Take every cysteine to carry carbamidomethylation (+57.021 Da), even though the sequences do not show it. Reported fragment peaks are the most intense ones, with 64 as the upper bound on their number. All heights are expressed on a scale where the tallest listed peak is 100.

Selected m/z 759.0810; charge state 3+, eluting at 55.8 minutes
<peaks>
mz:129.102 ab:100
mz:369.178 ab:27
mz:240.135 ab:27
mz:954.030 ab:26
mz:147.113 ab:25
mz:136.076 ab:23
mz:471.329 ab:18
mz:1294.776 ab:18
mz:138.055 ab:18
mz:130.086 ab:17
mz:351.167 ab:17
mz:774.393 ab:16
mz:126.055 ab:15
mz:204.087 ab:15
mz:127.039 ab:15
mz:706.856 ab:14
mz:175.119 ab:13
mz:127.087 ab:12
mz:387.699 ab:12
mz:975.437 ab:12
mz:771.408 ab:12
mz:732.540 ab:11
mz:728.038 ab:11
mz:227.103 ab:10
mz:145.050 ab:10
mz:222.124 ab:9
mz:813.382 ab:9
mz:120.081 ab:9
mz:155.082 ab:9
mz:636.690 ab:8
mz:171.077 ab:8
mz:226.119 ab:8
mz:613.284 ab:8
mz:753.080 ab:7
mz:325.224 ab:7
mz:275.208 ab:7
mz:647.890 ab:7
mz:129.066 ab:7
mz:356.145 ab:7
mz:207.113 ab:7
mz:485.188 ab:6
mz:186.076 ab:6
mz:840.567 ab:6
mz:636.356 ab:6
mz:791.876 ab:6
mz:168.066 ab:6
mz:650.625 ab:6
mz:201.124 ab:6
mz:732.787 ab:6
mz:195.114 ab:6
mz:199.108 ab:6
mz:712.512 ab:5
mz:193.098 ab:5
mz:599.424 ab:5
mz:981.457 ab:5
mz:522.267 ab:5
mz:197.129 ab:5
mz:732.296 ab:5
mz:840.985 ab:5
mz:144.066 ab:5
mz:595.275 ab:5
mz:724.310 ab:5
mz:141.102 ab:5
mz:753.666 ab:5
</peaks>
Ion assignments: y1 +K at 147.113, y2 +K at 275.208, y4 +PV at 471.329, y5 +K at 599.424, y6 +L at 712.512, y7 +Q at 840.567, y11 at 1294.776, y11++ at 647.890, y14++ +EEK at 840.985, y16++ +PE at 954.030, y16+++ at 636.356, b2 +(pyro)-QK at 240.135, b3 +E at 369.178, b5 +PE at 595.275, b6 +E at 724.310, b8 +EK at 981.457, y1-H2O at 129.102, y1-NH3 at 130.086, b2-H2O at 222.124, b3-H2O at 351.167, prec-H2O+++ at 753.080, internal KPV at 325.224, internal EPE at 356.145, internal EPEE at 485.188, internal PEEEK at 613.284, y16+++ iso1 at 636.690
Likeliest peptide: (pyro)-QKEPEEEKPEEVQLKPVKK [99%]
PTMs: cyclisation to pyroglutamate on the N-terminus
Calculated monoisotopic mass: 2274.2107 Da
Matched intensity: 52%
Bonds covered: 11 of 18
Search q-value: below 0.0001
From protein: Titin-like protein (Bmtitin1, Q8T102)
Protein's organism: Bombyx mori
Residues the ladder does not order: Q1-K2, P4-E5, E7-K8, P9-V12, P16-V17

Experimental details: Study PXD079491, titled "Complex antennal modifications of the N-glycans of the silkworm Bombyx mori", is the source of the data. This sample is of Bombyx mori origin. Sample conditions: extract: HILIC glycopeptide enrichment, trypsin in-solution digest. Digested with trypsin. Instrument: Q Exactive HF, HCD.